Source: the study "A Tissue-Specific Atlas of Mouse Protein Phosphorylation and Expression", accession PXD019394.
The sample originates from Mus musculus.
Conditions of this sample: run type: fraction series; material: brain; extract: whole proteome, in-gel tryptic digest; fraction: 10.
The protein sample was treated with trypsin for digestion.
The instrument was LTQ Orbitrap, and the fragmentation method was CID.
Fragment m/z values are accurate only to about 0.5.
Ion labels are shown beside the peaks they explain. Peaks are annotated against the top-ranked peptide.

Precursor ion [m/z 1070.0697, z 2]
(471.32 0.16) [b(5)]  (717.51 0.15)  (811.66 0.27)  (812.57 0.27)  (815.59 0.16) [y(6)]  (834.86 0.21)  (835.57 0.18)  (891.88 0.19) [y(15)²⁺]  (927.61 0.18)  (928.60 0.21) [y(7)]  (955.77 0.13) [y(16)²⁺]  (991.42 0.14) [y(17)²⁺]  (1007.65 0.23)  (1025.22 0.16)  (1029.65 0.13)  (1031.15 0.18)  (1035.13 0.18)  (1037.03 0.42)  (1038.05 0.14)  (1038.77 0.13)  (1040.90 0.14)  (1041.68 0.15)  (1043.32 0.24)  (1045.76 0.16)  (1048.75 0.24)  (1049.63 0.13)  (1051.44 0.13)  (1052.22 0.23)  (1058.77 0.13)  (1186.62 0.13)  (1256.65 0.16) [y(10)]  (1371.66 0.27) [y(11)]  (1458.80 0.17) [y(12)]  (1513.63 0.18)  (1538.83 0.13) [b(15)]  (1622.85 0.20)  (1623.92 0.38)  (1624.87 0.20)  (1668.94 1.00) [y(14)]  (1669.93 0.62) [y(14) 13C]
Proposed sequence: SAAQLPLSN(+0.98)SLQLTLYQYK 95%
Mods: deamidation on N9 | Molecular formula: C97H155N23O31 | Backbone bonds with an ion: 10 of 18 | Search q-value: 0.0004 | Species: Mus musculus | Order not shown by the fragments: S1-A2, P6-L7, S10-Q12, T14-L15, Y16-K19